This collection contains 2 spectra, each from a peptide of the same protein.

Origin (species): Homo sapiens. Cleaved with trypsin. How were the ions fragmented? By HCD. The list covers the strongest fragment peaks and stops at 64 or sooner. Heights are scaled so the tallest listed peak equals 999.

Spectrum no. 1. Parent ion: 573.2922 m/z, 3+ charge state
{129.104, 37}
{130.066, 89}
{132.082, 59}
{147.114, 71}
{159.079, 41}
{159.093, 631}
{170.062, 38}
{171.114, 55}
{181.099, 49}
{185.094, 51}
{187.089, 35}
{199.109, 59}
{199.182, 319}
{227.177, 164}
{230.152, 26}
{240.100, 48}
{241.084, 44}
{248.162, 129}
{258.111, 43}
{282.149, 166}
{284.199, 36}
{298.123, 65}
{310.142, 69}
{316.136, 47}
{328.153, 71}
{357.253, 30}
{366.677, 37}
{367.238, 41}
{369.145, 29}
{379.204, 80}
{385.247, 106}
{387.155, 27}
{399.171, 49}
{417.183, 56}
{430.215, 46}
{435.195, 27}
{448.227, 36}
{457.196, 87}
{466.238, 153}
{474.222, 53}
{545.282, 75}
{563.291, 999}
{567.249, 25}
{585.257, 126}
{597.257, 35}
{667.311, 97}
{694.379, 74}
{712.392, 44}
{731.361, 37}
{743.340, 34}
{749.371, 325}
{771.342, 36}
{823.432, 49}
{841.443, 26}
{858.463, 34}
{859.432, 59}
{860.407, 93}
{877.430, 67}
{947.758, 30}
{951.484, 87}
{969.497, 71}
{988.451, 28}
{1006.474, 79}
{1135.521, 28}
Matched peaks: y1 at 147.114, y2 at 248.162, y3 at 379.204, y4 at 466.238, y5 at 563.291, y5^2+ at 282.149, y6 at 749.371, y7 at 877.430, y8 at 1006.474, y9 at 1135.521, y11^2+ at 667.311, b2 at 227.177, b3 at 284.199, b4 at 385.247, b7 at 712.392, b8 at 841.443, b9 at 969.497, y1-18 at 129.104, y2-18 at 230.152, y3-18^2+ at 181.099, y4-18 at 448.227, y5-18 at 545.282, y6-18 at 731.361, y6-17^2+ at 366.677, y7-17 at 860.407, y7-18^2+ at 430.215, b4-18 at 367.238, b7-18 at 694.379, b8-18 at 823.432, b9-18 at 951.484, a2 at 199.182, a4 at 357.253, parent^2+ at 859.432, internal GT at 159.079, internal LG at 171.114, internal PS at 185.094, internal TP at 199.109, internal EQ-18 at 240.100, internal EQ at 258.111, internal PSM-18 at 298.123, internal PTE-18 at 310.142, internal PSM at 316.136, internal PTE at 328.153, internal EEQ-18 at 369.145, internal EEQ at 387.155, internal PSMT at 417.183, internal PTEE at 457.196, internal PTEEQ at 585.257, internal PTEEQW at 771.342, imm(W) at 159.093
Interpretation: LLGTPTEEQWPSMTK
Confidence: confident, 99%

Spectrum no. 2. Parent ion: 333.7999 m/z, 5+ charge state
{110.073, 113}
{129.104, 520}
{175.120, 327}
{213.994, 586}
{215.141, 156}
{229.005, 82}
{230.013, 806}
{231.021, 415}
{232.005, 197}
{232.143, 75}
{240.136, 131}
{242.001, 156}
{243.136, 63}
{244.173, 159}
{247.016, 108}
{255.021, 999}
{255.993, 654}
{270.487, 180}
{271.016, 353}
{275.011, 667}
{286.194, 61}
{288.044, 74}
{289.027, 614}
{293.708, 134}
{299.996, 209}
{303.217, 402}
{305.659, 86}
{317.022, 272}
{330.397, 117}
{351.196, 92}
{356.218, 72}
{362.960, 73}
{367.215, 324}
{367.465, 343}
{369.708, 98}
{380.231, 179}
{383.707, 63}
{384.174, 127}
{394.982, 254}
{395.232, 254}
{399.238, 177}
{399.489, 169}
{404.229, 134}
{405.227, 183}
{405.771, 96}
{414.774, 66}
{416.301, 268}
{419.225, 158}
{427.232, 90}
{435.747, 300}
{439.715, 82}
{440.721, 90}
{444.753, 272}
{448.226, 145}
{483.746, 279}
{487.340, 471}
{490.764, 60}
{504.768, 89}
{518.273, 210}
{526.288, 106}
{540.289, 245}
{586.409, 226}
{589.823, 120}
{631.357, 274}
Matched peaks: y1 at 175.120, y2 at 303.217, y3 at 416.301, y4 at 487.340, y4^2+ at 244.173, y5 at 586.409, y5^2+ at 293.708, y7^2+ at 414.774, y9^3+ at 356.218, y10^3+ at 399.238, b7^2+ at 419.225, b8^2+ at 483.746, b9^2+ at 540.289, b10^2+ at 589.823, y7-18^2+ at 405.771, a3 at 286.194, parent-17^5+ at 330.397, imm(H) at 110.073
Interpretation: AKNRETHEIVALKR
Confidence: confident, 99%

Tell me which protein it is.
Cyclin-dependent kinase 5 (CDK5, Q00535).

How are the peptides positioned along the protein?
AKNRETHEIVALKR (21-34), LLGTPTEEQWPSMTK (218-232).

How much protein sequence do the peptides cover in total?
Coverage by residue: 29 of 292 (10%).